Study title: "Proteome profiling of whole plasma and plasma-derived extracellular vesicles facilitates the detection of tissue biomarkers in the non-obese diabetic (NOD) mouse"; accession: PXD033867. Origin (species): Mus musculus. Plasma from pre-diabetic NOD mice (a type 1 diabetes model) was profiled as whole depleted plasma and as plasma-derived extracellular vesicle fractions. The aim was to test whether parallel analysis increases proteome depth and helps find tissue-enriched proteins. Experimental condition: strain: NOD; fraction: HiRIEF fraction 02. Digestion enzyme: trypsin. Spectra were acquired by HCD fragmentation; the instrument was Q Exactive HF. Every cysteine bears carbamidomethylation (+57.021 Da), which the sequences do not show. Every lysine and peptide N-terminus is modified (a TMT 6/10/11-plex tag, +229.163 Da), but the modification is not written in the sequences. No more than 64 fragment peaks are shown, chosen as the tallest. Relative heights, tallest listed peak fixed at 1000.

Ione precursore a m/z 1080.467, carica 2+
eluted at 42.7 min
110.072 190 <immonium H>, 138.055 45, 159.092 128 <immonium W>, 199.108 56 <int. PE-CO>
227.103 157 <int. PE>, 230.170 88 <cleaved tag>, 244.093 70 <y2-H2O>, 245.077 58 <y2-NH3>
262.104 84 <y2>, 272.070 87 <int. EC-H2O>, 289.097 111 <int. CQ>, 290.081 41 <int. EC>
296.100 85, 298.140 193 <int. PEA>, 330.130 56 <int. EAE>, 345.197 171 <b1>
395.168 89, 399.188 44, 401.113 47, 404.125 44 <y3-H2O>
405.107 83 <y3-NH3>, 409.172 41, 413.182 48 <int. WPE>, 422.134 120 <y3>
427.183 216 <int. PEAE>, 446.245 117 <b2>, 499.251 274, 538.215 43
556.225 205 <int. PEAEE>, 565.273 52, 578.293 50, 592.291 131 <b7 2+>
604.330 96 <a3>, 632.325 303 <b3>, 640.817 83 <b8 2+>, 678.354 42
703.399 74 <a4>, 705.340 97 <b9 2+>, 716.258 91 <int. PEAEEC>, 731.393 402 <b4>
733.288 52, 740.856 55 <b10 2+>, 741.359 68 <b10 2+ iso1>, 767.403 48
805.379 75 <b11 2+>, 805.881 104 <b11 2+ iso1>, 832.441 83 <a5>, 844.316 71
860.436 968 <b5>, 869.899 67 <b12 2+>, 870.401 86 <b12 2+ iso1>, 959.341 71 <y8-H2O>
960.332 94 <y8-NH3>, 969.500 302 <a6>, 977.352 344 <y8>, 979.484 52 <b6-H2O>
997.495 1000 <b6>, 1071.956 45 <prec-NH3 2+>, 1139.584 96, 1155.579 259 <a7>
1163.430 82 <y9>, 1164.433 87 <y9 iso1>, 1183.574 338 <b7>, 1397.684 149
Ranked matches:
* DTWVEHWPEAEECQD (almost certain)
Modifications: only the fixed ones
Elemental formula: C91[13C]4H131N22[15N]O33S
Calculated mass: 2158.9105 Da
Intensity explained: 86%
Cleavages seen: 13 of 14
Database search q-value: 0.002
From protein: Complement C3 (C3, P01027)
Protein positions: 1625-1639
Protein's organism: Mus musculus
Specificity: one end was not made by the enzyme